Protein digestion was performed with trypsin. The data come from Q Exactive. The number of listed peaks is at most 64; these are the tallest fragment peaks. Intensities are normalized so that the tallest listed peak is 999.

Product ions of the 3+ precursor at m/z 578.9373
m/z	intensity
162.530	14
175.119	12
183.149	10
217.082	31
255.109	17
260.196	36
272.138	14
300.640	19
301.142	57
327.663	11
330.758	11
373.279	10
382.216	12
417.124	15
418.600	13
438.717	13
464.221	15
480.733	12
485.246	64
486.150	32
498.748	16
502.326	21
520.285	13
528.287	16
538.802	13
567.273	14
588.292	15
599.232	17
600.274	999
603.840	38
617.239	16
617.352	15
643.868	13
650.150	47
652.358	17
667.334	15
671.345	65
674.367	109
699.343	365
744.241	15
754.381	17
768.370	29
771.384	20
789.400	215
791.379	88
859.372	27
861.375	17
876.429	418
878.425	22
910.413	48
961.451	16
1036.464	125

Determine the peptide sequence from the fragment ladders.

The uncharged mass of the precursor at m/z 578.9373 (3+) is 1733.790 Da.

We read the y series from the C-terminus, starting from water plus a proton (19.018):
y2 260.196: +241.178 = a gap that may be K + L/I (this step gives no order)
y3 373.279: +113.083 = L/I
y4 502.326: +129.047 = E
y5 617.352: +115.026 = D
y6 674.367: +57.015 = G
y7 789.400: +115.033 = possibly D
y8 876.429: +87.029 = S
y9 1036.464: +160.035 = C(+57.02)
Remainder from the last y ion to MH+: 698.33 = an unread stretch

The b ladder begins at 1.007 (a proton) and is read from the N-terminus:
b2 272.138: +271.131 = a gap that may be D + R (this step gives no order)
b4 485.246: +213.108 = a gap that may be G + R, or N + V (this step gives no order)
b5 600.274: +115.028 = D
b6 699.343: +99.069 = V
b7 859.372: +160.029 = C(+57.02)

Reading, N- to C-terminus: [gap 271.131][gap 213.108]DVC(cam)S[gap 115.033]GDEL[gap 241.178] (unresolved stretches are given as masses). Read L as L or I.

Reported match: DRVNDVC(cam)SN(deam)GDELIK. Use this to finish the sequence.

- DR: calculated 271.128, observed 271.131
- VN: calculated 213.111, observed 213.108
- N(deam): calculated 115.027, observed 115.033
- IK: calculated 241.179, observed 241.178
The peptide's calculated mass is 1733.789 Da.

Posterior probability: 0.99
Ion assignments: b2-NH3 255.109, y2 260.196, b2 272.138, b5++ 300.640, y3 373.279, internal N(deam)GDE 417.124, y8++ 438.717, b4 485.246, y4 502.326, b5 600.274, b11++ 617.239, y5 617.352, a6 671.345, y6 674.367, b6 699.343, y7-H2O 771.384, y7 789.400, b7 859.372, y8 876.429, y9 1036.464